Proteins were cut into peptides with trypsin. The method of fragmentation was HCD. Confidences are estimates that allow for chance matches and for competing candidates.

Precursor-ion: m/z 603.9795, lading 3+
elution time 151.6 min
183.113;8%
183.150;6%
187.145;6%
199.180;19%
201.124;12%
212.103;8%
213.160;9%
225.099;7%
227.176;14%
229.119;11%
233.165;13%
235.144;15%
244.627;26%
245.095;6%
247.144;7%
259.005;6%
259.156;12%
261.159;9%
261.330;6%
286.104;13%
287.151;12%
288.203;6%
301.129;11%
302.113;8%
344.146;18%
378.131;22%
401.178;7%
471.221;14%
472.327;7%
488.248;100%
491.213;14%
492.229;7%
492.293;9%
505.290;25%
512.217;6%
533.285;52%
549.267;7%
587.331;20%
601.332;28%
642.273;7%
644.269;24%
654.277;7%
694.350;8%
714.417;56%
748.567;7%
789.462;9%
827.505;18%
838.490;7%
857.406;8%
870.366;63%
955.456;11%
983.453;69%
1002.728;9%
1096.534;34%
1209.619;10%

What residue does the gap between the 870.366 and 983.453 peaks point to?
The observed gap, 113.087, agrees with the residue mass of leucine or isoleucine (L/I), 113.084.

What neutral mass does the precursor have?
It comes to 1808.917 Da, via (m/z − 1.00728) × 3.

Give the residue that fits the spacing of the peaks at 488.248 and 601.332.
Gap 113.084: leucine or isoleucine (L/I), residue mass 113.084.

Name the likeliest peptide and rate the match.
YHLDDPELLLLPTDR
How sure: high
Also possible: none in contention

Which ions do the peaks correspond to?
y4 at 488.248; b8 at 983.453; b7 at 870.366; y6 at 714.417; b9 at 1096.534; y5 at 601.332; y4^2+ at 244.627; b5 at 644.269; int. LL-CO at 199.180; y7 at 827.505; int. LDD at 344.146; y4-NH3 at 471.221; int. LL at 227.176; int. LD-CO at 201.124; a8 at 955.456; b2 at 301.129; int. LD at 229.119; b10 at 1209.619; b8^2+ at 492.229

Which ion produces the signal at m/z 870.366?
What appears at m/z 870.366 is b7, namely the first 7 residues (YHLDDPE), charge 1+.

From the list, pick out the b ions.
b2, b5, b7, b8, b9 and b10.

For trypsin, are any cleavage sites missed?
The peptide contains none.